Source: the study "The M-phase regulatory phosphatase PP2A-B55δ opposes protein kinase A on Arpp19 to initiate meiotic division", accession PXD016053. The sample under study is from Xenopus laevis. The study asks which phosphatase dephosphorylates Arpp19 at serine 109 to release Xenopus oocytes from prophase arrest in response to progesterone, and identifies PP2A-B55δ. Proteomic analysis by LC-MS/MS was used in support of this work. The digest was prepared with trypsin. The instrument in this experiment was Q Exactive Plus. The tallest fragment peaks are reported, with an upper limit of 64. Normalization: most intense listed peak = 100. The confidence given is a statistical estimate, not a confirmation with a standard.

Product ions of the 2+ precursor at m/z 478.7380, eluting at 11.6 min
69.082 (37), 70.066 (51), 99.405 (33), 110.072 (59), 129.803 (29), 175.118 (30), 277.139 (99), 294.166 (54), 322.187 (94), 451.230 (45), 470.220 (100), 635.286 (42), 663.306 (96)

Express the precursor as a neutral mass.
955.461 Da, which is the difference m/z − 1.00728 multiplied by 2.

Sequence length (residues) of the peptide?
Residue count: 7.

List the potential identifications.
HRPDEFR, probability 0.95

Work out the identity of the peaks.
70.066 immonium P | 110.072 immonium H | 175.118 y1 | 277.139 b2-NH3 | 294.166 b2 | 322.187 y2 | 451.230 y3 | 470.220 prec-NH3(2+) | 635.286 b5 | 663.306 y5

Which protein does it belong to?
Carboxymuconolactone decarboxylase-like domain-containing protein (XB22169562.L, A0A974I3V2), residues 86 to 92.

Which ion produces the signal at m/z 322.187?
The peak at m/z 322.187 is the ion y2, which here means the last 2 residues (FR), charge 1+.

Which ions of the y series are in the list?
y1, y2, y3 and y5.